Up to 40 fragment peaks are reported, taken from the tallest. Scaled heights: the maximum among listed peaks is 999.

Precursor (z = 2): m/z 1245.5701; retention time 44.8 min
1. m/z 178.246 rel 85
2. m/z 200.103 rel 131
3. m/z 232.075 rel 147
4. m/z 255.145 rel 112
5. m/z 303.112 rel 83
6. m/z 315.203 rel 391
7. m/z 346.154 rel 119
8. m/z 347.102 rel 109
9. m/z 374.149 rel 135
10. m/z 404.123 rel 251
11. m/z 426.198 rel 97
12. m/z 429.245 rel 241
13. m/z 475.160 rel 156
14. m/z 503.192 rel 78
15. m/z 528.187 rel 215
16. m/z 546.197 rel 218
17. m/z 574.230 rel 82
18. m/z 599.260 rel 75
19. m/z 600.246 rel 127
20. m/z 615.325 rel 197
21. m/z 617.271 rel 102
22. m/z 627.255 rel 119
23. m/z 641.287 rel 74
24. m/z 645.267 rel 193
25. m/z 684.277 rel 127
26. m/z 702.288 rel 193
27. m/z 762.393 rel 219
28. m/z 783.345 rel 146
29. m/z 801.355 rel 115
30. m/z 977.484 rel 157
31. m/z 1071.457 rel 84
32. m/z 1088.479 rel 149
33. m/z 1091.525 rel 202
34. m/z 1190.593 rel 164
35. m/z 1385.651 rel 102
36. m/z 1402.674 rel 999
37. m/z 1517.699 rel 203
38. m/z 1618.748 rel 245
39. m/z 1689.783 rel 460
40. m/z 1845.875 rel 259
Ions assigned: 315.20 = y3 +PAK | 429.25 = y4 +N | 615.33 = y5 +W | 762.39 = y6 +F | 977.48 = y8 +SQ | 1091.53 = y9 +N | 1190.59 = y10 +V | 1402.67 = y12 +PD | 1517.70 = y13 +D | 1618.75 = y14 +T | 1689.78 = y15 +A | 1845.88 = y17 +GV | 374.15 = b4 | 546.20 = b6 +GD | 645.27 = b7 +V | 702.29 = b8 +G | 801.36 = b9 +V | 1385.65 = y12-NH3 | 528.19 = b6-H2O | 627.26 = b7-H2O | 684.28 = b8-H2O | 783.35 = b9-H2O | 346.15 = a4 | 617.27 = a7 | 426.20 = int(PDVN) | 641.29 = int(PDVNSQ)
First choice: (+43.01)-AAGMGDVGVATDPDVNSQFWNPAK
Estimated probability: 40%
Precursor neutral mass: 2489.126 Da

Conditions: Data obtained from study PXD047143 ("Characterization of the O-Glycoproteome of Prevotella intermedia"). The sample material stems from Prevotella intermedia ATCC 25611 = DSM 20706. The sample: strain: ATCC 25611. Cleaved with trypsin. The data come from Orbitrap Fusion Lumos.